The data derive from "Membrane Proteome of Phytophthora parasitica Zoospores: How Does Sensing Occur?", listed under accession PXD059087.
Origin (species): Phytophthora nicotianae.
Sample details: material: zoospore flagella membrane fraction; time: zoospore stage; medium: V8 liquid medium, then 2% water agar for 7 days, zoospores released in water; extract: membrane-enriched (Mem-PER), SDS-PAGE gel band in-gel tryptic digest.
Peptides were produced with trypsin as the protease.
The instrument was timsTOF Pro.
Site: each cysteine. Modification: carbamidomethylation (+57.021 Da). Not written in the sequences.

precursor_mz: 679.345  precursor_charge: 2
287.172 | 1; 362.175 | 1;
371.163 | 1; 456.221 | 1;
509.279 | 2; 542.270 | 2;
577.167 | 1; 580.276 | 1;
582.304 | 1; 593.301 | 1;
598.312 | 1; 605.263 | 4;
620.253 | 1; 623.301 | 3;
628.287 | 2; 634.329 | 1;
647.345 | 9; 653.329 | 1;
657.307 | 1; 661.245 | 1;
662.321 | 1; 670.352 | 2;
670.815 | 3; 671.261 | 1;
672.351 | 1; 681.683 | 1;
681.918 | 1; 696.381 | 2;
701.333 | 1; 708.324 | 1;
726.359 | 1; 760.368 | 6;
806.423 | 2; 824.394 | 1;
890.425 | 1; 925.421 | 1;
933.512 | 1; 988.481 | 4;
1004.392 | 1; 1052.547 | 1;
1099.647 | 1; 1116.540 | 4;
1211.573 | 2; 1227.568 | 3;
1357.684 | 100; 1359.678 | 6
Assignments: b5 = 598.312, y5 = 623.301, prec-CH4SO++ = 647.345, y6 = 760.368, y8 = 988.481, y9 = 1116.540, b10 = 1211.573, y10-NH3 = 1227.568, prec = 1357.684
Ranked matches:
* LQQVEHM(+15.99)LSEK: 90%
Modifications: oxidation on M7
Chemical formula: C57H96N16O20S
Calculated mass: 1356.6708 Da
Intensity explained: 69%
Cleavages seen: 5 of 10
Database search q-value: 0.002
Observed mass: 1356.675 Da
Residues whose order the peaks leave open: L1-Q2, V4-E5, M7-E10